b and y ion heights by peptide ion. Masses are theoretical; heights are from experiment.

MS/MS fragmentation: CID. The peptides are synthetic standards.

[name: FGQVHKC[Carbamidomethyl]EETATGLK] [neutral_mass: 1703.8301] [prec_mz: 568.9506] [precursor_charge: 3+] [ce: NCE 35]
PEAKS
- 159.113, 1 (y3++)
- 205.097, 106 (b2+)
- 245.155, 8 (y5++)
- 260.197, 23 (y2+)
- 285.145, 30 (b5++)
- 317.218, 67 (y3+)
- 333.156, 235 (b3+)
- 349.193, 39 (b6++)
- 360.200, 12 (y7++)
- 418.266, 115 (y4+)
- 429.208, 113 (b7++)
- 432.224, 87 (b4+)
- 489.303, 285 (y5+)
- 493.729, 273 (b8++)
- 504.737, 165 (y9++)
- 558.251, 354 (b9++)
- 568.784, 4 (y10++)
- 569.283, 4 (b5+)
- 590.351, 383 (y6+)
- 608.774, 79 (b10++)
- 637.314, 999 (y11++)
- 644.293, 90 (b11++)
- 686.848, 702 (y12++)
- 694.817, 58 (b12++)
- 697.378, 115 (b6+)
- 719.393, 295 (y7+)
- 723.328, 181 (b13++)
- 750.877, 270 (y13++)
- 779.388, 884 (y14++)
- 779.870, 884 (b14++)
- 848.436, 195 (y8+)
- 857.409, 13 (b7+)
- 986.451, 14 (b8+)
- 1008.467, 234 (y9+)
- 1115.494, 13 (b9+)
- 1136.562, 55 (y10+)
- 1216.542, 4 (b10+)
- 1273.620, 7 (y11+)
- 1287.579, 3 (b11+)
- 1445.648, 3 (b13+)

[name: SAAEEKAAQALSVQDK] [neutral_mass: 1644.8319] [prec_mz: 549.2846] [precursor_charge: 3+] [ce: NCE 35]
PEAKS
- 159.076, 31 (b2+)
- 230.114, 33 (b3+)
- 245.137, 3 (y4++)
- 262.140, 20 (y2+)
- 288.653, 5 (y5++)
- 308.650, 3 (b6++)
- 344.169, 5 (b7++)
- 345.195, 29 (y6++)
- 359.156, 34 (b4+)
- 379.688, 16 (b8++)
- 380.714, 19 (y7++)
- 390.198, 33 (y3+)
- 443.717, 127 (b9++)
- 444.743, 29 (y8++)
- 479.235, 188 (b10++)
- 480.261, 84 (y9++)
- 488.199, 34 (b5+)
- 489.267, 120 (y4+)
- 515.780, 14 (y10++)
- 535.777, 273 (b11++)
- 576.299, 416 (y5+)
- 579.293, 95 (b12++)
- 579.828, 95 (y11++)
- 616.294, 18 (b6+)
- 628.828, 16 (b13++)
- 644.349, 137 (y12++)
- 687.331, 18 (b7+)
- 689.383, 166 (y6+)
- 692.857, 16 (b14++)
- 708.870, 245 (y13++)
- 744.389, 999 (y14++)
- 750.370, 16 (b15++)
- 758.368, 44 (b8+)
- 760.420, 152 (y7+)
- 779.907, 8 (y15++)
- 886.427, 35 (b9+)
- 888.479, 15 (y8+)
- 957.464, 67 (b10+)
- 959.516, 12 (y9+)
- 1030.553, 3 (y10+)
- 1070.548, 6 (b11+)

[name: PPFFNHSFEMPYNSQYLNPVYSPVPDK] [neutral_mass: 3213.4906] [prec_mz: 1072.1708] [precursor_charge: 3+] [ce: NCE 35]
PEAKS
- 342.181, 10 (b3+)
- 359.193, 234 (y3+)
- 403.208, 7 (y7++)
- 414.195, 5 (b7++)
- 452.742, 5 (y8++)
- 458.261, 16 (y4+)
- 487.730, 20 (b8++)
- 489.250, 10 (b4+)
- 501.269, 9 (y9++)
- 552.251, 54 (b9++)
- 555.314, 104 (y5+)
- 558.290, 20 (y10++)
- 603.293, 15 (b5+)
- 617.771, 92 (b10++)
- 642.346, 352 (y6+)
- 666.298, 39 (b11++)
- 740.352, 64 (b6+)
- 747.829, 61 (b12++)
- 760.393, 11 (y13++)
- 803.909, 45 (y14++)
- 804.851, 368 (b13++)
- 805.409, 368 (y7+)
- 827.383, 26 (b7+)
- 848.367, 192 (b14++)
- 860.931, 19 (y15++)
- 904.477, 101 (y8+)
- 912.396, 289 (b15++)
- 974.452, 90 (b8+)
- 990.989, 569 (y17++)
- 993.928, 581 (b16++)
- 1001.530, 999 (y9+)
- 1050.470, 631 (b17++)
- 1056.509, 95 (y18++)
- 1103.495, 120 (b9+)
- 1107.491, 851 (b18++)
- 1115.573, 747 (y10+)
- 1121.030, 28 (y19++)
- 1156.017, 34 (b19++)
- 1194.564, 17 (y20++)
- 1205.552, 86 (b20++)
- 1228.657, 411 (y11+)
- 1234.535, 579 (b10+)
- 1238.080, 46 (y21++)
- 1287.083, 516 (b21++)
- 1306.610, 24 (y22++)
- 1330.599, 243 (b22++)
- 1331.588, 101 (b11+)
- 1379.126, 20 (b23++)
- 1391.721, 278 (y12+)
- 1428.660, 958 (b24++)
- 1437.166, 18 (y24++)
- 1477.186, 16 (b25++)
- 1494.651, 83 (b12+)
- 1510.700, 31 (y25++)
- 1519.779, 132 (y13+)
- 1534.700, 100 (b26++)
- 1606.811, 100 (y14+)
- 1608.694, 90 (b13+)
- 1695.726, 30 (b14+)
- 1720.854, 39 (y15+)
- 1823.785, 12 (b15+)
- 1883.917, 12 (y16+)
- 1980.970, 14 (y17+)
- 1986.848, 3 (b16+)

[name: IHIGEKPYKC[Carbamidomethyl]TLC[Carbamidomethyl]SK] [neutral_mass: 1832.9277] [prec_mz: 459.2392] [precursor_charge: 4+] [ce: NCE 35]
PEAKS
- 147.113, 17 (y1+)
- 197.591, 8 (y3++)
- 211.132, 5 (b4++)
- 234.145, 212 (y2+)
- 251.150, 546 (b2+)
- 254.133, 8 (y4++)
- 259.154, 13 (b7+++)
- 299.482, 5 (y7+++)
- 304.657, 7 (y5++)
- 313.508, 10 (b8+++)
- 339.700, 45 (b6++)
- 356.206, 9 (b9+++)
- 364.234, 210 (b3+)
- 384.673, 86 (y6++)
- 388.227, 26 (b7++)
- 394.175, 188 (y3+)
- 409.550, 43 (b10+++)
- 421.256, 46 (b4+)
- 428.886, 31 (y10+++)
- 443.232, 59 (b11+++)
- 448.720, 123 (y7++)
- 469.758, 31 (b8++)
- 471.900, 55 (y11+++)
- 480.927, 43 (b12+++)
- 490.908, 167 (y12+++)
- 507.260, 109 (y4+)
- 528.602, 881 (y13+++)
- 530.252, 69 (y8++)
- 533.806, 64 (b9++)
- 534.271, 134 (b13+++)
- 550.298, 208 (b5+)
- 563.281, 22 (b14+++)
- 574.289, 681 (y14+++)
- 578.778, 999 (y9++)
- 608.307, 118 (y5+)
- 642.826, 57 (y10++)
- 664.345, 9 (b11++)
- 678.393, 79 (b6+)
- 707.347, 40 (y11++)
- 720.887, 12 (b12++)
- 735.858, 267 (y12++)
- 768.338, 83 (y6+)
- 775.446, 1 (b7+)
- 792.400, 30 (y13++)
- 800.902, 3 (b13++)
- 844.418, 6 (b14++)
- 896.433, 23 (y7+)
- 938.509, 6 (b8+)
- 1059.496, 5 (y8+)
- 1066.604, 1 (b9+)
- 1156.549, 3 (y9+)
- 1284.644, 1 (y10+)

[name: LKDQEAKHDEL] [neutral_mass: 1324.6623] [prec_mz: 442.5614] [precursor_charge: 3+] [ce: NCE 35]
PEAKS
- 132.102, 56 (y1+)
- 179.110, 1 (b3++)
- 242.186, 107 (b2+)
- 243.140, 148 (b4++)
- 257.119, 1 (y4++)
- 261.145, 23 (y2+)
- 307.661, 16 (b5++)
- 321.166, 17 (y5++)
- 343.179, 14 (b6++)
- 357.213, 501 (b3+)
- 376.171, 18 (y3+)
- 407.227, 5 (b7++)
- 421.206, 65 (y7++)
- 513.230, 42 (y4+)
- 533.270, 257 (b9++)
- 597.791, 999 (b10++)
- 606.796, 591 (y10++)
- 614.314, 106 (b5+)
- 641.325, 42 (y5+)
- 685.352, 25 (b6+)
- 712.362, 41 (y6+)
- 813.446, 20 (b7+)
- 841.405, 24 (y7+)
- 950.505, 1 (b8+)
- 969.464, 4 (y8+)
- 1065.532, 1 (b9+)
- 1084.491, 4 (y9+)